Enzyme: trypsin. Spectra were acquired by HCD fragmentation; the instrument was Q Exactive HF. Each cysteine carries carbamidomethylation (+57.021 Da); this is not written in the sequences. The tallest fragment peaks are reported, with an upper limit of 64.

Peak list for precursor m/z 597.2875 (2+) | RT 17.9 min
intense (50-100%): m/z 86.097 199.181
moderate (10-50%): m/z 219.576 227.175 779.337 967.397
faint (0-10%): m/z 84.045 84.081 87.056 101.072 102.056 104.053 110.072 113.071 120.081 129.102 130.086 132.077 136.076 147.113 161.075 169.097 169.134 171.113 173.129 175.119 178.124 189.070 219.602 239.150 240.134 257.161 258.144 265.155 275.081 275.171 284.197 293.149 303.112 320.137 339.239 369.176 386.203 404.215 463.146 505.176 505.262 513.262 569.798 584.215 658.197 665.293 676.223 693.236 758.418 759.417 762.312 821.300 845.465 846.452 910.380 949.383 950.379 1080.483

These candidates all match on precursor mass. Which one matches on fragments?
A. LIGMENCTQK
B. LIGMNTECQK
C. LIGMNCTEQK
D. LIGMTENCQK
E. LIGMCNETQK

C
Count the b and y ions that match: 8 for A, 9 for B, 11 for C, 8 for D and 9 for E.

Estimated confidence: secure, 99%
Annotated peaks:
84.05 imm(E-H2O)
84.08 imm(K-NH3)
86.10 imm(L/I)
87.06 imm(N)
101.07 imm(Q)
102.06 imm(E)
104.05 imm(M)
129.10 y1-H2O+
130.09 y1-NH3+
147.11 y1+
161.08 int(GM-CO)
171.11 int(IG)
189.07 int(GM)
199.18 a2+
227.18 b2+
257.16 y2-H2O+
258.14 y2-NH3+
275.08 int(NC)
275.17 y2+
284.20 b3+
303.11 int(GMN)
386.20 y3-H2O+
404.22 y3+
463.15 int(GMNC)
505.26 y4+
665.29 y5+
762.31 y6-NH3+
779.34 y6+
910.38 y7+
949.38 y8-H2O+
950.38 y8-NH3+
967.40 y8+
1080.48 y9+